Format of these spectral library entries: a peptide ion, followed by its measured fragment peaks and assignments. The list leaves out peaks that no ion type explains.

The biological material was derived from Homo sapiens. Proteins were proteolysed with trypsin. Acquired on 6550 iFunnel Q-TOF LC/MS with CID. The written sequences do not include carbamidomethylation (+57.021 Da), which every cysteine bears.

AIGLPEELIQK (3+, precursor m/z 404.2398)
70.07 = 592 [immonium P];
84.08 = 120 [immonium K-NH3];
86.10 = 999 [immonium L/I];
102.05 = 668 [immonium E];
130.08 = 198 [y1-NH3];
143.12 = 165 [int(IG-CO)];
147.11 = 134 [y1];
157.13 = 300 [a2];
171.11 = 116 [int(IG)];
185.13 = 228 [b2];
242.15 = 139 [b3];
258.15 = 175 [y2-NH3];
275.17 = 140 [y2];
355.23 = 196 [b4];
388.25 = 286 [y3];
419.74 = 114 [y7-H2O++];
428.74 = 350 [y7++];
452.29 = 131 [b5];
501.33 = 239 [y4];
581.32 = 106 [b6];
630.38 = 155 [y5];
710.36 = 66 [b7]
Conf.: firm